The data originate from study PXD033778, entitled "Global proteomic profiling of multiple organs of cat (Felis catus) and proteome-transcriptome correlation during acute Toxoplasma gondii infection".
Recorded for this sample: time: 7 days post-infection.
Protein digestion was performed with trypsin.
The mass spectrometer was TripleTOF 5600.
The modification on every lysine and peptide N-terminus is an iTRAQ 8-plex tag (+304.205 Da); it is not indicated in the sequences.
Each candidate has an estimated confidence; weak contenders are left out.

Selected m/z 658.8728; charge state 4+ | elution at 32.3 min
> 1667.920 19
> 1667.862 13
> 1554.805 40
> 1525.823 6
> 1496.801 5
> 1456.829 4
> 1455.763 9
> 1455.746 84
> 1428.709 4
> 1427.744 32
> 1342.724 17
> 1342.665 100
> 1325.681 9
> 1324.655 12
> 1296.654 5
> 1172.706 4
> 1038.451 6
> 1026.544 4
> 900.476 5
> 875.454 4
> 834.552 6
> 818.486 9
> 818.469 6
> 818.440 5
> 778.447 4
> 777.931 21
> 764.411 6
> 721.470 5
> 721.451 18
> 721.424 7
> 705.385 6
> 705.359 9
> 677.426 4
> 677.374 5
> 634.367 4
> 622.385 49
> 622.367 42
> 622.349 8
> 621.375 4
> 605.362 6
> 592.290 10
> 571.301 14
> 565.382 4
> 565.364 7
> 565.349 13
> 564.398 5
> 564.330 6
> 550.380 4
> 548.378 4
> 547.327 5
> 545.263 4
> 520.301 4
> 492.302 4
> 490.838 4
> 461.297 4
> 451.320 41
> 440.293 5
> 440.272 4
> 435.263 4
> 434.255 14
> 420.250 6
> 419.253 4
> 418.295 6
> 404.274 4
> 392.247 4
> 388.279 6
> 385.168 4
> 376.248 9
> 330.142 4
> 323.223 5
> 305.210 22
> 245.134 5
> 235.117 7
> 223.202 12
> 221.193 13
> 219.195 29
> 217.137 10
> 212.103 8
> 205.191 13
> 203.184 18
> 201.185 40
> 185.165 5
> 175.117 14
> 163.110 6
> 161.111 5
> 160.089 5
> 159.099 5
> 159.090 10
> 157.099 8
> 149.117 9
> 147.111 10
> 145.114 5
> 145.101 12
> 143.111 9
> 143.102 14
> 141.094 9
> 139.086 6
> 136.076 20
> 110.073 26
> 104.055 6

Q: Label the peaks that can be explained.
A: 451.320 y_1 +K; 565.364 y_2 +N; 622.385 y_3 +G; 721.451 y_4 +V; 434.255 b_1 +E; 818.469 b_4 +LRD; 1026.544 b_6 +HA; 571.301 b_7^2 +D; 1342.665 b_9 +SN; 1455.746 b_10 +I; 1554.805 b_11 +V; 1667.920 b_12 +I; 605.362 y_3-NH3; 1324.655 b_9-H2O; 104.055 imm(M); 110.073 imm(H)

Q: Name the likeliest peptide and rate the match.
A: ELRDHADSNIVIMLVGNK
Confidence in the match: almost certain

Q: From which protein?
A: RAB11B, member RAS oncogene family (A0ABI7ZMD3), residues 140 to 157; number of other genes with the same peptide: 2.